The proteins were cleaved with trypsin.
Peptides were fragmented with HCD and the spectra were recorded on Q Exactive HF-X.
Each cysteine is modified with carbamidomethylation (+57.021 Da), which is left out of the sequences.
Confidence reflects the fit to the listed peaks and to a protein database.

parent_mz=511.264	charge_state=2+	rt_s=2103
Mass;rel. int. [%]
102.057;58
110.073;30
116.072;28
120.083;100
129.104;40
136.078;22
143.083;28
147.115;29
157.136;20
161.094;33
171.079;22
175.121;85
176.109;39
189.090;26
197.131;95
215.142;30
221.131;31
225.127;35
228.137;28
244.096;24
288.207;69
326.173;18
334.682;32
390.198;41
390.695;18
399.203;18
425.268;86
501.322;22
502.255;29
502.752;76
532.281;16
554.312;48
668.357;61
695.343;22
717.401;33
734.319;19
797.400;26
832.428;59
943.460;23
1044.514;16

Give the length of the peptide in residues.
The peptide is 8 residues long.

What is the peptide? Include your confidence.
[Gln->pyro-Glu]-QLENEHLR, probability 0.99

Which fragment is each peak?
102.057 imm E, 110.073 imm H, 175.121 y(1), 197.131 a(2), 225.127 b(2), 244.096 int EN, 288.207 y(2), 326.173 a(3), 334.682 y(5)++, 390.198 y(6)-H2O++, 390.695 y(6)-NH3++, 399.203 y(6)++, 425.268 y(3), 502.255 p-H2O++, 502.752 p-NH3++, 554.312 y(4), 668.357 y(5), 734.319 b(6), 797.400 y(6)

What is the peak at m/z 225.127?
You are looking at b(2) at m/z 225.127, which corresponds to the first 2 residues (QL), charge 1+.

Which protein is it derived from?
Primosomal protein DnaI (dnaI, A0AAW8RCI9, Carnobacterium divergens), residues 265 to 272; number of other genes with the same peptide: 2.

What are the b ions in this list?
b2 and b6.

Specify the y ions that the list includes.
y1, y2, y3, y4, y5 and y6.